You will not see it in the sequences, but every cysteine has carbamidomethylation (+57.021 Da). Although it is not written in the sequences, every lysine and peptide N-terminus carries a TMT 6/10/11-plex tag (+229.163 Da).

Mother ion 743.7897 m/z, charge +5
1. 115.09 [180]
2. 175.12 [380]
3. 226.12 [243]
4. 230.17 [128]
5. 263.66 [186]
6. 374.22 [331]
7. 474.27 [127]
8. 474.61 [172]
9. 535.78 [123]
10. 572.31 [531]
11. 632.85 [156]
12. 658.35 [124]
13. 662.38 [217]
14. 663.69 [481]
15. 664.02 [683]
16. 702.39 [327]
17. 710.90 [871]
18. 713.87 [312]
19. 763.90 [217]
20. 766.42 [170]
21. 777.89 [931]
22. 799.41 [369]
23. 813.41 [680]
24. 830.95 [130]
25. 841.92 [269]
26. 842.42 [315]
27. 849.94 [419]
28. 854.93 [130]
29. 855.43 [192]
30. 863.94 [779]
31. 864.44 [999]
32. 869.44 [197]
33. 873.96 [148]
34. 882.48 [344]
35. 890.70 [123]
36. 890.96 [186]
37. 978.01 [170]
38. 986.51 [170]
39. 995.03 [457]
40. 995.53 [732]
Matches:
#1 GSPTPSGTRPTTGQATPQSQQPPKPPEQSRR - probable
Chemical formula: C151[13C]8H262N48[15N]2O52
Share of listed intensity explained: 79%
Bonds covered: 12 of 30
Protein's organism: Mus musculus
Observed mass: 3713.912 Da
Order not shown by the fragments: G1-S2, P3-T4, P5-R9, P10-G13, P17-Q18, S19-Q21, P23-K24, P25-R30
Identified fragments:
1. 115.09 [180] (?)
2. 175.12 [380] (y1)
3. 226.12 [243] (internal PQ)
4. 230.17 [128] (tag ion)
5. 263.66 [186] (?)
6. 374.22 [331] (b2)
7. 474.27 [127] (y10³⁺)
8. 474.61 [172] (y10³⁺ 13C)
9. 535.78 [123] (b9²⁺)
10. 572.31 [531] (b4)
11. 632.85 [156] (?)
12. 658.35 [124] (?)
13. 662.38 [217] (y9²⁺)
14. 663.69 [481] (y15³⁺)
15. 664.02 [683] (y15³⁺ 13C)
16. 702.39 [327] (y10-NH3²⁺)
17. 710.90 [871] (y10²⁺)
18. 713.87 [312] (b13²⁺)
19. 763.90 [217] (?)
20. 766.42 [170] (y11-NH3²⁺)
21. 777.89 [931] (b14²⁺)
22. 799.41 [369] (?)
23. 813.41 [680] (b15²⁺)
24. 830.95 [130] (?)
25. 841.92 [269] (?)
26. 842.42 [315] (?)
27. 849.94 [419] (?)
28. 854.93 [130] (b16-H2O²⁺)
29. 855.43 [192] (b16-NH3²⁺)
30. 863.94 [779] (b16²⁺)
31. 864.44 [999] (b16²⁺ 13C)
32. 869.44 [197] (y7)
33. 873.96 [148] (y13-NH3²⁺)
34. 882.48 [344] (y13²⁺)
35. 890.70 [123] (?)
36. 890.96 [186] (?)
37. 978.01 [170] (?)
38. 986.51 [170] (y15-NH3²⁺)
39. 995.03 [457] (y15²⁺)
40. 995.53 [732] (y15²⁺ 13C)

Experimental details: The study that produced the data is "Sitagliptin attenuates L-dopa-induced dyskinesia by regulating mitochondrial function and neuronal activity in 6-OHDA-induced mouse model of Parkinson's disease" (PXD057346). Organism of origin: Mus musculus. Sample details: run type: fraction series; material: striatum; mixed conditions: vehicle + L-dopa and sitagliptin + L-dopa; fraction: fraction 01. Cleavage enzyme: trypsin. MS2 spectra: HCD, acquired on Orbitrap Exploris 240.